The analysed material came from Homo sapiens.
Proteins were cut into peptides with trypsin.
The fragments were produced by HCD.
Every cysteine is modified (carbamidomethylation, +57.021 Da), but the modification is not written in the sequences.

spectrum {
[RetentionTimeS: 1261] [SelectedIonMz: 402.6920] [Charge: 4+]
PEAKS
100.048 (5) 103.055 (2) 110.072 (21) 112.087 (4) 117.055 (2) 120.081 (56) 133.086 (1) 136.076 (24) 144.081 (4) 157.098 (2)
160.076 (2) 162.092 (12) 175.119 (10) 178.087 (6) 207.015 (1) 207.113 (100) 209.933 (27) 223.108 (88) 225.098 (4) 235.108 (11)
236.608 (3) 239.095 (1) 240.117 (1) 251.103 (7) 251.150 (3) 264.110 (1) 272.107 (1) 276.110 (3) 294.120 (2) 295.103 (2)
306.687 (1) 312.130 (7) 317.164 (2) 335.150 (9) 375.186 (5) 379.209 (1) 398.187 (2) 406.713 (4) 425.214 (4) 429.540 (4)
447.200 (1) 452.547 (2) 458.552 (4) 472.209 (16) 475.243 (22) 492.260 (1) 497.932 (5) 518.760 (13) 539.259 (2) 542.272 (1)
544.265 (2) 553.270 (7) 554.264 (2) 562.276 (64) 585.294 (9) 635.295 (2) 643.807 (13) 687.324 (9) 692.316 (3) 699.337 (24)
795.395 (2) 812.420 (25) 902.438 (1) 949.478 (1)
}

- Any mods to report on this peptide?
  No, none to report.

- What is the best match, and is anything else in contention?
  1) SFSYSSHLNIHCR	99%

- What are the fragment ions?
  175.119 (y1 +R) | 335.150 (y2 +C) | 472.209 (y3 +H) | 236.608 (y3++) | 585.294 (y4 +I) | 699.337 (y5 +N) | 812.420 (y6 +L) | 406.713 (y6++) | 949.478 (y7 +H) | 475.243 (y7++) | 317.164 (y7+++) | 518.760 (y8++ +S) | 562.276 (y9++ +S) | 375.186 (y9+++) | 643.807 (y10++ +Y) | 429.540 (y10+++) | 687.324 (y11++ +S) | 458.552 (y11+++) | 235.108 (b2 +SF) | 795.395 (y6-NH3) | 553.270 (y9-H2O++) | 635.295 (y10-NH3++) | 207.113 (a2) | 398.187 (p-H2O++++) | 223.108 (int. SY-CO) | 225.098 (int. SH) | 251.103 (int. SY) | 251.150 (int. HL) | 294.120 (int. SSH-H2O) | 312.130 (int. SSH) | 425.214 (int. SSHL) | 110.072 (H immonium) | 112.087 (R-NH3 immonium) | 120.081 (F immonium) | 136.076 (Y immonium)